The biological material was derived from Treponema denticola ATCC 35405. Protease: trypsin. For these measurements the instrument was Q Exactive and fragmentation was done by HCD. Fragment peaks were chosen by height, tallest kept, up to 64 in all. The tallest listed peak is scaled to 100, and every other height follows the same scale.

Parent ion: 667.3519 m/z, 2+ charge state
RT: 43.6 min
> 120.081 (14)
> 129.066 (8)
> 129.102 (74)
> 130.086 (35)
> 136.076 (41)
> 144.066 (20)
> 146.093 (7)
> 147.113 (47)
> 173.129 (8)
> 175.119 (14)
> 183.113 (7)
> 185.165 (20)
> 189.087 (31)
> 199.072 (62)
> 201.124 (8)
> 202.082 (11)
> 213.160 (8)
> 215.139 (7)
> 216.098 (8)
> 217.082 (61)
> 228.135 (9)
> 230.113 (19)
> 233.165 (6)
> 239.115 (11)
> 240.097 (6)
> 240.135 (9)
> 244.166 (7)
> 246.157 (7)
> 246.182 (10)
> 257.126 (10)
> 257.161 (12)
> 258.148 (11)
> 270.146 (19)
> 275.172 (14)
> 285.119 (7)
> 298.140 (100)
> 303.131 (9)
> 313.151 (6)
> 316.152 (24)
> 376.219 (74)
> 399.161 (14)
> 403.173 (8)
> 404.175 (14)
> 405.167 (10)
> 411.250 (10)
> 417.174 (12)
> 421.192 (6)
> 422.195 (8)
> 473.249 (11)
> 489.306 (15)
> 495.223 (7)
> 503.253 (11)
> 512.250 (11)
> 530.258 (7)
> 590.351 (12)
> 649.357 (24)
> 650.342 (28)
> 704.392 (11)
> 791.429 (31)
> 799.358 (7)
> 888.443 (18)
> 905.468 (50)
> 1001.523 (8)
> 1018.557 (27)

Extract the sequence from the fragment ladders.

For the precursor at m/z 667.3519 in charge state 2+, the neutral mass is 1332.689 Da.

y ladder from the C-terminus, baseline water + proton = 19.018:
y1 147.113: +128.095 = K
y2 275.172: +128.059 = Q
y3 376.219: +101.047 = T
y4 489.306: +113.087 = L/I
y5 590.351: +101.045 = T
y6 704.392: +114.041 = N
y7 791.429: +87.037 = S
y8 905.468: +114.039 = N
y9 1018.557: +113.089 = L/I
Final y -> MH+: 315.14 = maybe E + W; order not shown

From the N-terminus, the b series, with one proton (1.007) as its origin:
b2 217.082: +216.075 = maybe D + T, or E + S; order not shown
b3 316.152: +99.070 = V

The steps fix [gap 216.075]VLNSNTLTQK, where a mass stands for residues that they leave open. Read L as L or I.

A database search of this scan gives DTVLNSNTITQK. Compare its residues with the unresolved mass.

The gap of 216.075 is DT, calculated 216.075.
The peptide's calculated mass is 1332.689 Da.

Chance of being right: 99%
Interpreted peaks: 147.113: y1 | 275.172: y2 | 376.219: y3 | 489.306: y4 | 590.351: y5 | 704.392: y6 | 791.429: y7 | 905.468: y8 | 1018.557: y9 | 217.082: b2 | 316.152: b3 | 129.102: y1-H2O | 130.086: y1-NH3 | 257.161: y2-H2O | 258.148: y2-NH3 | 888.443: y8-NH3 | 1001.523: y9-NH3 | 199.072: b2-H2O | 298.140: b3-H2O | 189.087: a2 | 173.129: internal-TV-CO | 183.113: internal-TV-H2O | 185.165: internal-VL-CO | 201.124: internal-TV | 202.082: internal-NS | 213.160: internal-VL | 215.139: internal-TI | 216.098: internal-NT | 228.135: internal-LN | 230.113: internal-TQ | 285.119: internal-SNT-H2O | 303.131: internal-SNT | 417.174: internal-NSNT